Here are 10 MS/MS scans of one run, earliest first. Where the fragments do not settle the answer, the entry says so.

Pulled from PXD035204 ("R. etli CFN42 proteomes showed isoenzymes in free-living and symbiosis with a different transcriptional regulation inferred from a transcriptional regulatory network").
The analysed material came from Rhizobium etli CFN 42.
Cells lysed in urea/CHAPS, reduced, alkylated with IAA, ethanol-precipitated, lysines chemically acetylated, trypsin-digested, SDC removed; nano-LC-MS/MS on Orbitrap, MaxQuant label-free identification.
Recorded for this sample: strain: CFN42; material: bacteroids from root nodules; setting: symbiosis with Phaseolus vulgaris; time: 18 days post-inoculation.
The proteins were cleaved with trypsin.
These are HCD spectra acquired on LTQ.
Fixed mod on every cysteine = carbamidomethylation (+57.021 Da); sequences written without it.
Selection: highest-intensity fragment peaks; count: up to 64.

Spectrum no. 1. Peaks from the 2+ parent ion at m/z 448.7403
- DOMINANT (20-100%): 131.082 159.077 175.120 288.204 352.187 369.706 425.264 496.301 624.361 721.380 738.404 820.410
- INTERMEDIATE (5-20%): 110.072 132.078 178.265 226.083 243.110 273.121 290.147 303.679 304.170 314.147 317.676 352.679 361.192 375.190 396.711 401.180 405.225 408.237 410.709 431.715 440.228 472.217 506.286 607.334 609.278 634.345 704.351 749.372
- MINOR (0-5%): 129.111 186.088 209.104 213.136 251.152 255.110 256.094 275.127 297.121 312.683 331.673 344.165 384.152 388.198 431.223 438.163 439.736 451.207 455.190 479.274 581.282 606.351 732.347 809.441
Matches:
  SANQAHLR (prob. 0.99)
Mass error: +4.0 ppm | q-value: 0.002 | Order not shown by the fragments: none
Assignments: {"imm. H": 110.072, "a2": 131.082, "b2": 159.077, "y1": 175.120, "internal AN": 186.088, "internal AH": 209.104, "internal NQ": 243.110, "internal HL": 251.152, "b3-H2O": 255.110, "b3-NH3": 256.094, "b3": 273.121, "y2": 288.204, "y5-NH3(2+)": 304.170, "y5(2+)": 312.683, "internal ANQ": 314.147, "b7-H2O(2+)": 352.679, "y6-NH3(2+)": 361.192, "y6(2+)": 369.706, "b4-NH3": 384.152, "y7-NH3(2+)": 396.711, "b4": 401.180, "y7(2+)": 405.225, "y3-NH3": 408.237, "y3": 425.264, "precursor-H2O(2+)": 439.736, "precursor-NH3(2+)": 440.228, "internal NQAH": 451.207, "b5-NH3": 455.190, "b5": 472.217, "y4-NH3": 479.274, "y4": 496.301, "a6": 581.282, "y5-NH3": 607.334, "b6": 609.278, "y5": 624.361, "b7-H2O": 704.351, "y6-NH3": 721.380, "y6": 738.404, "y7": 809.441}

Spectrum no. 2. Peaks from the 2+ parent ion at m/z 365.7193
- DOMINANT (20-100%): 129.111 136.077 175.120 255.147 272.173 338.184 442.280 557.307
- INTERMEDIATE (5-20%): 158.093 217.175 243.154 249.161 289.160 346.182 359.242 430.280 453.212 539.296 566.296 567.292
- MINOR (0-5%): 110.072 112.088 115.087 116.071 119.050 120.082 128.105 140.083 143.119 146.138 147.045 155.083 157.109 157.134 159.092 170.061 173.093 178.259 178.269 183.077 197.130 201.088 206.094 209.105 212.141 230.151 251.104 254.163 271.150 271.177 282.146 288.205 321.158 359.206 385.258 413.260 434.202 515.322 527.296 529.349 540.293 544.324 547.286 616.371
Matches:
  EAVAALR with an M+1 precursor (prob. 0.80)
Assignments: {"imm. R-NH3": 112.088, "y1-H2O": 157.109, "y1-NH3": 158.093, "a2": 173.093, "y1": 175.120, "b2-H2O": 183.077, "b2": 201.088, "y2-NH3": 271.177, "b3-H2O": 282.146, "y2": 288.205, "y3": 359.242, "y4": 430.280, "y5": 529.349}

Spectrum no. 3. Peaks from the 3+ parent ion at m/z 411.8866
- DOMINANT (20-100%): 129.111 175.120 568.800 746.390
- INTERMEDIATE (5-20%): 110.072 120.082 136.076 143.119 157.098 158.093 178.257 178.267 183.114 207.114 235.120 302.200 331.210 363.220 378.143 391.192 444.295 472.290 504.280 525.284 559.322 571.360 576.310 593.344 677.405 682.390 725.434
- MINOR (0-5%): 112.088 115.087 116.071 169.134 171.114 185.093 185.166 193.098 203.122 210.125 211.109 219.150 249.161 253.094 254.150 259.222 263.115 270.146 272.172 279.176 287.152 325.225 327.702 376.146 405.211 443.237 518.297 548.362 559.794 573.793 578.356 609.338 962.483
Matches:
  PSFRPMLTER (prob. 0.99)
Mass error: +3.6 ppm | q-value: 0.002 | Order not shown by the fragments: F3-R4, P5-M6, T8-E9
Assignments: {"imm. R-NH3": 112.088, "imm. F": 120.082, "a2": 157.098, "y1-NH3": 158.093, "y1": 175.120, "b2": 185.093, "y3": 405.211, "y7-NH3(2+)": 443.237, "y4": 518.297, "y8(2+)": 525.284, "y9-H2O(2+)": 559.794, "y9(2+)": 568.800, "y6": 746.390}

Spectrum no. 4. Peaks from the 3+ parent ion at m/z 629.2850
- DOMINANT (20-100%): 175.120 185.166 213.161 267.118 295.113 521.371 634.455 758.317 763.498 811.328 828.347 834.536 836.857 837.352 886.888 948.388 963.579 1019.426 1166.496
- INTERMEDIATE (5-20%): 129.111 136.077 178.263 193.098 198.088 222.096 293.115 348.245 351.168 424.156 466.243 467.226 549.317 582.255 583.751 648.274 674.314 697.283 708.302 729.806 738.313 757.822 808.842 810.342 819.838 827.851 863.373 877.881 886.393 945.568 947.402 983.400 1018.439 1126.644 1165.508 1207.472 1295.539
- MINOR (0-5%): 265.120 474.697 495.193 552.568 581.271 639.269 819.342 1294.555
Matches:
  IVGTGYEFAHNDDYQ[+0.9840]R (prob. 0.85)
  IVGTGYEFAHN[+0.9840]DDYQR (prob. 0.10)
Mass error: +2.8 ppm | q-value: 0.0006 | Order not shown by the fragments: Y14-Q15
Assignments for the first candidate: {"imm. Y": 136.077, "y1": 175.120, "a2": 185.166, "b2": 213.161, "internal YE-CO": 265.120, "internal YE": 293.115, "y3": 467.226, "y7(2+)": 474.697, "y4": 582.255, "y9(2+)": 583.751, "y10-H2O(2+)": 639.269, "y10(2+)": 648.274, "y5": 697.283, "y11(2+)": 729.806, "y12(2+)": 758.317, "y13(2+)": 808.842, "y6": 811.328, "y14-H2O(2+)": 828.347, "y14(2+)": 837.352, "y15-H2O(2+)": 877.881, "y15(2+)": 886.888, "y7": 948.388, "y8": 1019.426, "y9": 1166.496, "y10": 1295.539}

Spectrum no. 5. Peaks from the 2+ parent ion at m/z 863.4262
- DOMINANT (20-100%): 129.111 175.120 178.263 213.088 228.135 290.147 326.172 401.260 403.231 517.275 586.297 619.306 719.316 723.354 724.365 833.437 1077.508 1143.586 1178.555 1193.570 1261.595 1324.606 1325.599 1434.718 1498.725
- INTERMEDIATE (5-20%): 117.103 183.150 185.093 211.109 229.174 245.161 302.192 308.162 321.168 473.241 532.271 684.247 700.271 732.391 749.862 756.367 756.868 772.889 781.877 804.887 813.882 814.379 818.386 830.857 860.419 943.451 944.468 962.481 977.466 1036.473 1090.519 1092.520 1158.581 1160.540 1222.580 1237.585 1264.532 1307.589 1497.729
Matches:
  HELAMPIGDAPPSAYR with an M+1 precursor (prob. 0.35)
  RAYAAMISVMDDGIGR (prob. 0.15)
Assignments for the first candidate: {"y1": 175.120, "y11": 1143.586}

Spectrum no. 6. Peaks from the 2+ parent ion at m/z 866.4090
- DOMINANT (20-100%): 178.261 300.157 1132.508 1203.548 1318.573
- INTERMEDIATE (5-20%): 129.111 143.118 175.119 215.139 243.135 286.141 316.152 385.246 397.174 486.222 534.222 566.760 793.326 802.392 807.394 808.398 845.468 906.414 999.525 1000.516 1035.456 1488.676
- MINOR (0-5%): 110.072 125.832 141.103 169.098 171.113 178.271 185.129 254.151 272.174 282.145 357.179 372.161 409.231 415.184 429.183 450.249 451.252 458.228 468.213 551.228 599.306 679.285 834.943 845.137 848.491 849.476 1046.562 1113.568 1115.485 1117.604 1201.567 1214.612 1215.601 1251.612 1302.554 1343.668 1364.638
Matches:
  LEGIDAPELNQSCER with an M+1 precursor (prob. 0.99)
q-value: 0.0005 | Order not shown by the fragments: L1-E2, S12-E14
Assignments: {"internal AP-CO": 141.103, "internal GI-CO": 143.118, "internal AP": 169.098, "internal GI": 171.113, "y1": 175.119, "a2": 215.139, "b2": 243.135, "b3-H2O": 282.145, "internal GID": 286.141, "b3": 300.157, "internal ELN": 357.179, "internal EGID": 415.184, "y4": 551.228, "y9(2+)": 566.760, "b6": 599.306, "y5": 679.285, "y6": 793.326, "b8-H2O": 807.394, "b8-H2O iso1": 808.398, "y7": 906.414, "y8": 1035.456, "y9-NH3": 1115.485, "y9": 1132.508, "y10": 1203.548, "y11": 1318.573, "y13": 1488.676}

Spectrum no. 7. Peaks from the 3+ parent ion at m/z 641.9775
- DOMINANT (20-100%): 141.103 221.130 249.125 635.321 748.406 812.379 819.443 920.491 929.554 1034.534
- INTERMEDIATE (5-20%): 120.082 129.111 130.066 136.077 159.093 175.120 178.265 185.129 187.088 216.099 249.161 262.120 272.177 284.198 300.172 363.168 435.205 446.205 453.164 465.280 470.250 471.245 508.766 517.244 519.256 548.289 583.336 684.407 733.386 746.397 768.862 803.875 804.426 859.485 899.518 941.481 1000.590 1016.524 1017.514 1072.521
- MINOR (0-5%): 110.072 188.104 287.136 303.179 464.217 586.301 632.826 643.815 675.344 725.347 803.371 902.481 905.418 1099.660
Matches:
  LWSSYDVMHATISEGAR with an M+1 precursor (prob. 0.99)
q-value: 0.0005 | Order not shown by the fragments: T11-I12, S13-E14, G15-A16
Assignments: {"imm. H": 110.072, "imm. Y": 136.077, "imm. W": 159.093, "y1": 175.120, "a2": 272.177, "b2": 300.172, "y3": 303.179, "internal SSYD": 453.164, "y9(2+)": 471.245, "y5": 519.256, "y11(2+)": 586.301, "y12(2+)": 643.815, "y13(2+)": 725.347, "y7": 733.386, "y14(2+)": 768.862, "y15-H2O(2+)": 803.371, "y15-H2O(2+) iso1": 803.875, "y8": 804.426, "y15(2+)": 812.379, "y16(2+)": 905.418, "y9": 941.481, "y10": 1072.521}

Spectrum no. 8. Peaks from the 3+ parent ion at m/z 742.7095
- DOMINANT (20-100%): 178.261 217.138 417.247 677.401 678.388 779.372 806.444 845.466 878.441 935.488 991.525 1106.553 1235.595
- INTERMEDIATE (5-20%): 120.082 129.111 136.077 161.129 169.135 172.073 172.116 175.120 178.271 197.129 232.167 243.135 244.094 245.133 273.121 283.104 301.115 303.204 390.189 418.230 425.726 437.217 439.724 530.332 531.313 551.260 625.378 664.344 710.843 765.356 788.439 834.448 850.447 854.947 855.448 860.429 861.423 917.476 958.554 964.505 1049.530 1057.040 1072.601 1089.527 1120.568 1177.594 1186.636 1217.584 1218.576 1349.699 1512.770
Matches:
  MIGN[+0.9840]TPVYYNNIGYSHLLR (prob. 0.85)
Mass error: +5.7 ppm | Order not shown by the fragments: M1-I2, G3-T5, P6-V7, S15-L18
Assignments: {"imm. Y": 136.077, "y1": 175.120, "a2": 217.138, "b2": 245.133, "y5": 625.378, "y6": 788.439, "y7": 845.466, "y14(2+)": 854.947, "y14(2+) iso1": 855.448, "y8": 958.554, "y9": 1072.601, "y10": 1186.636, "y11": 1349.699, "y12": 1512.770}

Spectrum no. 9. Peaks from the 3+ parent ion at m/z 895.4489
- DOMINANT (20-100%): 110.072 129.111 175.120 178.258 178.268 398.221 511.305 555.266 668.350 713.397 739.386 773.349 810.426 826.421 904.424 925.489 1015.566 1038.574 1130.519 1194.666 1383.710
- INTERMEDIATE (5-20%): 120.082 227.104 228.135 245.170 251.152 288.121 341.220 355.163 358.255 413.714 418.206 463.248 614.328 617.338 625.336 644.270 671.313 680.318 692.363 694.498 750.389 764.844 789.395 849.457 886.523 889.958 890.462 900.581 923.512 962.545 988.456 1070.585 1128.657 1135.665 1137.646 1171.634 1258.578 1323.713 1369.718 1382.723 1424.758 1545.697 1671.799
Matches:
  LFHLYDDPEQTEGVLVSAIHNER with an M+2 precursor (prob. 0.99)
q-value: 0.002 | Order not shown by the fragments: L1-H3, Y5-D6, P8-E9, N21-E22
Assignments: {"imm. H": 110.072, "imm. F": 120.082, "y1": 175.120, "internal PE": 227.104, "internal HL": 251.152, "internal TEG": 288.121, "internal PEQ": 355.163, "b3": 398.221, "y7(2+)": 413.714, "y3": 418.206, "y8(2+)": 463.248, "b4": 511.305, "y4": 555.266, "y5": 668.350, "b11-H2O(2+)": 671.313, "b11(2+)": 680.318, "y6": 739.386, "b13(2+)": 773.349, "b6": 789.395, "y7": 826.421, "y16(2+)": 889.958, "y16(2+) iso1": 890.462, "b7": 904.424, "y8": 925.489, "y9": 1038.574, "b9": 1130.519, "y10": 1137.646, "y11": 1194.666, "b10": 1258.578, "y12": 1323.713, "y13": 1424.758, "b13": 1545.697}

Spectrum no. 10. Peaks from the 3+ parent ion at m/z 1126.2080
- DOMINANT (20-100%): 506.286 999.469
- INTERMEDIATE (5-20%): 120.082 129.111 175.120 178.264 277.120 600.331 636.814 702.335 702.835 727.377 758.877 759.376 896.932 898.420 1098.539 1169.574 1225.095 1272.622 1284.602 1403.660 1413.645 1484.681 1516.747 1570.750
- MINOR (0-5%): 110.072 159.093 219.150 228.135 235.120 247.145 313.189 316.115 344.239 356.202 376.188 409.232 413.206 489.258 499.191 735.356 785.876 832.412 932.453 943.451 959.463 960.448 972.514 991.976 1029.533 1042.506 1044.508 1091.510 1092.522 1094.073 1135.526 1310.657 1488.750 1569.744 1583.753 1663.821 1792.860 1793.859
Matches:
  LAQMRPFQGGGEMIFEVAEDAVTYNDPPHR with an M+1 precursor (prob. 0.99)
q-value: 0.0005 | Order not shown by the fragments: L1-Q3, M4-R5, P6-Q8, G10-E12, N25-D26, P28-H29
Assignments: {"imm. H": 110.072, "imm. F": 120.082, "y1": 175.120, "internal PH": 235.120, "internal FE": 277.120, "b3": 313.189, "internal AED": 316.115, "internal FEV": 376.188, "y3": 409.232, "y4-NH3": 489.258, "y4": 506.286, "b5": 600.331, "b12(2+)": 636.814, "b13(2+)": 702.335, "b13(2+) iso1": 702.835, "y6": 735.356, "b14(2+)": 758.877, "b14(2+) iso1": 759.376, "b15(2+)": 832.412, "b16(2+)": 896.932, "y7": 898.420, "b8": 972.514, "y8": 999.469, "b9": 1029.533, "y9": 1098.539, "y10": 1169.574, "b12": 1272.622, "y11": 1284.602, "b13": 1403.660, "y12": 1413.645, "y13": 1484.681, "a14": 1488.750, "b14": 1516.747, "y14": 1583.753, "b15": 1663.821, "b16": 1792.860, "b16 iso1": 1793.859}